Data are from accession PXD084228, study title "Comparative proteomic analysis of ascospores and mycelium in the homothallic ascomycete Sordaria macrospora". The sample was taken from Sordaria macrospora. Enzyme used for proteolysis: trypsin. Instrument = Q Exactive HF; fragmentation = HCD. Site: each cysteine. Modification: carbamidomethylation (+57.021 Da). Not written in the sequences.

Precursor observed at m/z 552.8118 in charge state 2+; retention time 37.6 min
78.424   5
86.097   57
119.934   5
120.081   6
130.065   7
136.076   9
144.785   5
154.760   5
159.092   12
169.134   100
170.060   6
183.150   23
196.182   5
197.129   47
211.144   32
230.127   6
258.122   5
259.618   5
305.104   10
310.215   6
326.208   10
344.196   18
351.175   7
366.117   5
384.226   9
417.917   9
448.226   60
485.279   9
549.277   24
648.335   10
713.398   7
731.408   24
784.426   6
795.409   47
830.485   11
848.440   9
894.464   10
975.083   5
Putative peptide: IPVFVTPM(ox)GK (prob. 99%)
Calculated mass: 1103.6049 Da; Share of listed intensity explained: 77%; Cleavages seen: 6 of 9; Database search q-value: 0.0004; Order not fixed by the main ion series: I1-P2, M8-K10
Assigned peaks: 169.134 = PV-CO internal; 448.226 = y4; 86.097 = Imm-L/I; 197.129 = PV internal; 795.409 = y7; 211.144 = b2; 549.277 = y5; 731.408 = y7-CH4SO; 183.150 = a2; 344.196 = PVF internal; 830.485 = y8-CH4SO; 648.335 = y6; 894.464 = y8; 384.226 = y4-CH4SO; 351.175 = y3; 120.081 = Imm-F; 310.215 = b3